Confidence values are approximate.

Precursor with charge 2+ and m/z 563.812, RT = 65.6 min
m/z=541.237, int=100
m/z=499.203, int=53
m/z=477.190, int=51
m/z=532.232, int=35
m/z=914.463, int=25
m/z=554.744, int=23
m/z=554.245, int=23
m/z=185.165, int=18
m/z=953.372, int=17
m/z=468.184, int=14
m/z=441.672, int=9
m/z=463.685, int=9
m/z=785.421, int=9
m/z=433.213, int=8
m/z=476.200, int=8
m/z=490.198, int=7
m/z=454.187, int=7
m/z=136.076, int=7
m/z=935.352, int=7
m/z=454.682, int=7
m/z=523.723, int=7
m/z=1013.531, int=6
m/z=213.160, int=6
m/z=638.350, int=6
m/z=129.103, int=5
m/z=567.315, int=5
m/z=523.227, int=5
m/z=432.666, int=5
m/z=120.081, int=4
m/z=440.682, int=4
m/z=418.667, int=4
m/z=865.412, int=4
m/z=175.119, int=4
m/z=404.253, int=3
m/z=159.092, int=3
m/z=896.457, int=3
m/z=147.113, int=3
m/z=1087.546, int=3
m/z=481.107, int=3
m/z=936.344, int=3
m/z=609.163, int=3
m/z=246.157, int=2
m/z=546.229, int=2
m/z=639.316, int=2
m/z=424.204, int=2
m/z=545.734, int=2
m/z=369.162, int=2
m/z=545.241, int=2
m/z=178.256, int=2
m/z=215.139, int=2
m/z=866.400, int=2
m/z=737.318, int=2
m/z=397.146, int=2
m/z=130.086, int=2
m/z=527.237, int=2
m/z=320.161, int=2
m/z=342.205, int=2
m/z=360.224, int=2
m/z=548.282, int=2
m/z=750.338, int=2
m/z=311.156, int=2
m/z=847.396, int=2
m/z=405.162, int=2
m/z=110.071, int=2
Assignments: 914.463: y8; 185.165: a2; 785.421: y7; 136.076: Imm-Y; 1013.531: y9; 213.160: b2; 638.350: y6; 129.103: y1-H2O; 567.315: y5; 120.081: Imm-F; 404.253: y4; 896.457: y8-H2O; 147.113: y1; 130.086: y1-NH3; 342.205: b3
Ranked matches:
1. IVEFAYGSLK (0.99)
Modified residues: none; Formula: C54H83N11O15; Backbone bonds with an ion: 7 of 9; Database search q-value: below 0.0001; Order not fixed by the main ion series: G7-L9

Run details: The sample is from Moorella thermoacetica ATCC 39073. Digested with trypsin. Note that the data were acquired on Orbitrap Fusion Lumos with HCD fragmentation.